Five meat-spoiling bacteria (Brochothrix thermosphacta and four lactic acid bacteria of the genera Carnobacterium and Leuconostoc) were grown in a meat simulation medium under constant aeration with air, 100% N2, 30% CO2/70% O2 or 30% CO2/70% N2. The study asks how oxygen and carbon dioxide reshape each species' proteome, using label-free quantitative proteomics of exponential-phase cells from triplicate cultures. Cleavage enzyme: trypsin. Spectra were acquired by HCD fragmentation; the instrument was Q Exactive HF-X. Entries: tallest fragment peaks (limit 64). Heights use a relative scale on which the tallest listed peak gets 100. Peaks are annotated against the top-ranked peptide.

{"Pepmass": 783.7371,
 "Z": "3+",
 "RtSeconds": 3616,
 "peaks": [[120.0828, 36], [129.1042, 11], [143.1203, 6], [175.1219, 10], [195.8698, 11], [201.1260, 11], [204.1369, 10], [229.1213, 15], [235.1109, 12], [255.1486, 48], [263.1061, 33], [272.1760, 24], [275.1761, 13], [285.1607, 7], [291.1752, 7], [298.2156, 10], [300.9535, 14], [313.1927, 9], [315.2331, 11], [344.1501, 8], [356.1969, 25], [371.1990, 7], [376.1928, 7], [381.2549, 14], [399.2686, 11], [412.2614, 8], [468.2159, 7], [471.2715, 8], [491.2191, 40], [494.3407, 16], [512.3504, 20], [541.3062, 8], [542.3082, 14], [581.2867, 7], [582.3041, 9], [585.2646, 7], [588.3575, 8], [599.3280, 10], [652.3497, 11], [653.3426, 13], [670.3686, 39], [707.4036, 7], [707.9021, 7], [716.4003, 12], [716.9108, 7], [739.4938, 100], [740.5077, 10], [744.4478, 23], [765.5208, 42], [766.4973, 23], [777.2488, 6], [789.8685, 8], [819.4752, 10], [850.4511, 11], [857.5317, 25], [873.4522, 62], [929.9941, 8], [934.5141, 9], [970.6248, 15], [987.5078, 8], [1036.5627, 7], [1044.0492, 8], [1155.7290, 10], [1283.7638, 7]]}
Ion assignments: 120.08: immonium F, 129.10: y1-H2O, 204.14: y2, 235.11: a2, 263.11: b2, 275.18: y3, 285.16: int GLN, 344.15: int DID, 376.19: b3, 491.22: b4, 819.48: y8, 873.45: y16(2+), 929.99: y17(2+), 934.51: y9, 987.51: y18(2+), 1044.05: y19(2+)
Leading candidate: FDIDIPS(+27.99)DEKNLDGLNFLAGK
Match confidence: very low, 35%
Close rivals: none
Precursor neutral mass: 2348.189 Da